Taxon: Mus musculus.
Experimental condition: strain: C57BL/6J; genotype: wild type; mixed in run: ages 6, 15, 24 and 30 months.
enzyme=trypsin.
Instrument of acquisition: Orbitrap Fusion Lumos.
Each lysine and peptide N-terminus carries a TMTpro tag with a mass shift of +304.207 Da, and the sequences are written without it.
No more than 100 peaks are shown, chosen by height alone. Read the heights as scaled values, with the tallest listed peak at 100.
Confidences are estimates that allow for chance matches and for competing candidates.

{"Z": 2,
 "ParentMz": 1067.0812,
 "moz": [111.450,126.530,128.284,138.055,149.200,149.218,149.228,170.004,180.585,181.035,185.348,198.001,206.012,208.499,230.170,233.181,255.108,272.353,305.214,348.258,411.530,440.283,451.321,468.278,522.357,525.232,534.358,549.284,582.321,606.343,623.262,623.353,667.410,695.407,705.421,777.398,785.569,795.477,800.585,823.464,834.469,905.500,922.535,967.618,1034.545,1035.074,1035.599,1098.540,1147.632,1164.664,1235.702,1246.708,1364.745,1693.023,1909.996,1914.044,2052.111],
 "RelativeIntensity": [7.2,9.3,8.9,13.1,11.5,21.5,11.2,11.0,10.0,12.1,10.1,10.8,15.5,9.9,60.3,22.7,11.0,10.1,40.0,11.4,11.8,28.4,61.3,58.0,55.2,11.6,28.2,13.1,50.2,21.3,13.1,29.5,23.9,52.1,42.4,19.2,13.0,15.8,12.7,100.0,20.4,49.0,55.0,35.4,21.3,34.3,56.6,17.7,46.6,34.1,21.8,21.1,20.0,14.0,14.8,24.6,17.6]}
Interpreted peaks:
451.321 → y1 +K
1098.540 → y7
468.278 → b1 +Y
582.321 → b2 +N
695.407 → b3 +L
823.464 → b4 +Q
922.535 → b5 +V
1164.664 → b7 +LE
1235.702 → b8 +A
1364.745 → b9 +E
534.358 → y2-64
705.421 → y4-64
834.469 → y5-64
1034.545 → y7-64
1246.708 → y9-64
905.500 → b5-17
1147.632 → b7-17
440.283 → a1
667.410 → a3
305.214 → intact tag
Peptide call: YNLQVLEAEGNM[Oxidation]K, very strong
Modified residues: oxidation on M12 | Calculated mass: 2132.1433 Da | Mass error: +2.1 ppm | Backbone bonds with an ion: 10 of 12 | Neutral mass: 2132.148 Da | Order taken from the database: G10-M12